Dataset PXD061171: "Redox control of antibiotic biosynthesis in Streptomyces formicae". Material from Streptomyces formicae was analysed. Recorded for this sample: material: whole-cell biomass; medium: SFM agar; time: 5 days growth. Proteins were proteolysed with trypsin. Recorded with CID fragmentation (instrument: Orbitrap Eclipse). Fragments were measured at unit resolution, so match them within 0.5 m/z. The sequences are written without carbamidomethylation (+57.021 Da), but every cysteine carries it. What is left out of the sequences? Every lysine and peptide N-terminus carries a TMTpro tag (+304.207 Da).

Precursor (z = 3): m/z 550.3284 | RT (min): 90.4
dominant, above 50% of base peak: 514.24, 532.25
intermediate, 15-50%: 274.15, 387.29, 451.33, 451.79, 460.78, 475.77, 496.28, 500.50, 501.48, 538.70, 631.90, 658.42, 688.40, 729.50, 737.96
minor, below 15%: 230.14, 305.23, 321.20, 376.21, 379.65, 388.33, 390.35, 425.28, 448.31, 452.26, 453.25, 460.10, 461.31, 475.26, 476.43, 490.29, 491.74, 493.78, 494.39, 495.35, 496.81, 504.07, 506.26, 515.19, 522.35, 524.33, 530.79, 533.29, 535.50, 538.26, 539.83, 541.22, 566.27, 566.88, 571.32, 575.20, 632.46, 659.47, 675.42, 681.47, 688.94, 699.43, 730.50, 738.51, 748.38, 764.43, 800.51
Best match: AVLCTAASALLVR
Estimated probability: 0.99
Precursor mass error: -2.0 ppm; Matched intensity: 34%; Backbone bonds with an ion: 11 of 12; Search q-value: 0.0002; Protein's organism: Streptomyces formicae; Neutral mass: 1647.963 Da
Fragment annotation: y2 = 274.15 | y3 = 387.29 | y4 = 500.50 | y5 = 571.32 | y6 = 658.42 | y7 = 729.50 | y8 = 800.51 | y9++ = 451.33 | b1 = 376.21 | b2 = 475.26 | b4 = 748.38 | b6++ = 460.78 | b7++ = 496.28 | b10++ = 631.90 | b11++ = 688.40 | b12++ = 737.96 | y6 iso1 = 659.47